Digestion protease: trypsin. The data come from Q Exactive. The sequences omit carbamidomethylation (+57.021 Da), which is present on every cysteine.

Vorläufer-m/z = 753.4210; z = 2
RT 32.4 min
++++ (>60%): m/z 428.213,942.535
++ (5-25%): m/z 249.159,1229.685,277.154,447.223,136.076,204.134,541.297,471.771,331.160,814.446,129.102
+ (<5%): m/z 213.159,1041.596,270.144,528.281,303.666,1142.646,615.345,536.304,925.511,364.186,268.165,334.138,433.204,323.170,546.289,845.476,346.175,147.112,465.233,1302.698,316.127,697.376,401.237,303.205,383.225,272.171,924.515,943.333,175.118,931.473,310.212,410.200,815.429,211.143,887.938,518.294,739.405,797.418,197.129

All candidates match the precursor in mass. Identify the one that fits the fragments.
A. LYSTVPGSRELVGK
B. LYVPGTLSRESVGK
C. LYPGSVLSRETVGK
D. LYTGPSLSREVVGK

Answer A: LYSTVPGSRELVGK.

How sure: 99%
Annotation: 942.535 -> y9, 249.159 -> a2, 1229.685 -> y12, 277.154 -> b2, 447.223 -> b4-H2O, 136.076 -> Y immonium, 204.134 -> y2, 471.771 -> y9^2, 129.102 -> y1-H2O, 213.159 -> internal-LV, 1041.596 -> y10, 1142.646 -> y11, 615.345 -> y12^2, 925.511 -> y9-NH3, 364.186 -> b3, 546.289 -> b5-H2O, 845.476 -> y8, 346.175 -> b3-H2O, 147.112 -> y1, 465.233 -> b4, 1302.698 -> b12, 303.205 -> y3, 924.515 -> y9-H2O, 197.129 -> internal-VP